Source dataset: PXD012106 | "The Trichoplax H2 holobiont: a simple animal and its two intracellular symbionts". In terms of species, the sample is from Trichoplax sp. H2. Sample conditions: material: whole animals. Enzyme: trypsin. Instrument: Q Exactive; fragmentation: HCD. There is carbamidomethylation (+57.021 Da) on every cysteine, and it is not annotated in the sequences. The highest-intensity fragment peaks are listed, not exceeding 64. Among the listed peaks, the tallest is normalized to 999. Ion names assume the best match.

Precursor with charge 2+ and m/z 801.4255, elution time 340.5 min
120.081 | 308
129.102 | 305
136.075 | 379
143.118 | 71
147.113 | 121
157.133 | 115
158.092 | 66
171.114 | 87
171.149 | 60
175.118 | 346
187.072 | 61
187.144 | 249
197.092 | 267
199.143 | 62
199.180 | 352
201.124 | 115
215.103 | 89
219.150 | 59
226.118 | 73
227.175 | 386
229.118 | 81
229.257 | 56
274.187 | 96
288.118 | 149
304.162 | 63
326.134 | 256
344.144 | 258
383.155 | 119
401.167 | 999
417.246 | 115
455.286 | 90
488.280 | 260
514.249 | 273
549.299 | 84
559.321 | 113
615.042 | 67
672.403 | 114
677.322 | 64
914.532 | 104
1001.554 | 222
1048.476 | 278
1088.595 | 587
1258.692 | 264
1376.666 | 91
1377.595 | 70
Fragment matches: GI-CO internal (143.118); y1-NH3 (158.092); GI internal (171.114); y1 (175.118); EG internal (187.072); b2-H2O (197.092); IS internal (201.124); b2 (215.103); TEG internal (288.118); y2 (304.162); b3-H2O (326.134); b3 (344.144); b4-H2O (383.155); b4 (401.167); y3 (417.246); y4 (488.280); b5 (514.249); y5 (559.321); y6 (672.403); y8 (914.532); y9 (1001.554); y10 (1088.595); y12 (1258.692)
What it could be: {"[+42.0106]-ATEGISSLELAALER": 0.99}
PTMs: acetylation on the N-terminus; Chemical formula: C68H116N18O26; Theoretical neutral mass: 1600.8308 Da; Precursor mass error: +3.5 ppm; Intensity explained: 59%; Protein match: Coiled-coil domain-containing protein 12 (TRIADDRAFT_53602, B3RPN4); Position in protein: 2-16